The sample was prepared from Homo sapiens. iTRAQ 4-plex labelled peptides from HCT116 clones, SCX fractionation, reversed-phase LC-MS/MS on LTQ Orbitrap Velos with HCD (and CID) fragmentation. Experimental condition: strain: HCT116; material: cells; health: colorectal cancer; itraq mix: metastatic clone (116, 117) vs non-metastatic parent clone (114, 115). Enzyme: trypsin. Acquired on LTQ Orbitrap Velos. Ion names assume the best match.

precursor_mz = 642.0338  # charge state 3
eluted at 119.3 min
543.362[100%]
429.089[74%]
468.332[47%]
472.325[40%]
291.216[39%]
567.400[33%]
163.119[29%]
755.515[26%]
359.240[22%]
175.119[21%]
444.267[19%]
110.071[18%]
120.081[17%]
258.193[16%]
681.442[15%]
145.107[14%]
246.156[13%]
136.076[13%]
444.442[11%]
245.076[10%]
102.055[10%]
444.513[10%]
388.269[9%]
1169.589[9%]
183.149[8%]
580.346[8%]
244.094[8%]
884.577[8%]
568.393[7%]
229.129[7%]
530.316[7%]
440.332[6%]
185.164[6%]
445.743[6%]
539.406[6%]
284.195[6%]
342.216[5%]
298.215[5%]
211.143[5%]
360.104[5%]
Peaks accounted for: 175.119 is y1 | 246.156 is y2 | 359.240 is y3 | 472.325 is y4 | 543.362 is y5 | 755.515 is y7 | 258.193 is b1 | 468.332 is b3 | 567.400 is b4 | 681.442 is b5 | 1169.589 is b9 | 229.129 is y2-17 | 342.216 is y3-17 | 440.332 is a3 | 539.406 is a4 | 183.149 is int. PI-28 | 211.143 is int. PI | 244.094 is int. NE | 245.076 is int. ED | 284.195 is int. LVA | 298.215 is int. AII | 360.104 is int. EDD | 102.055 is immonium E
Peptide: (+144.10)-LPIVNEDDELVAIIAR
ID confidence: confident
PTMs: an iTRAQ 4-plex tag on the N-terminus | Theoretical neutral mass: 1923.0799 Da | Precursor mass error: -0.2 ppm | Bond coverage: 10 of 15 | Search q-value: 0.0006 | Species: Homo sapiens | Observed mass: 1923.080 Da | Residues whose order the peaks leave open: P2-I3, E6-E9, L10-V11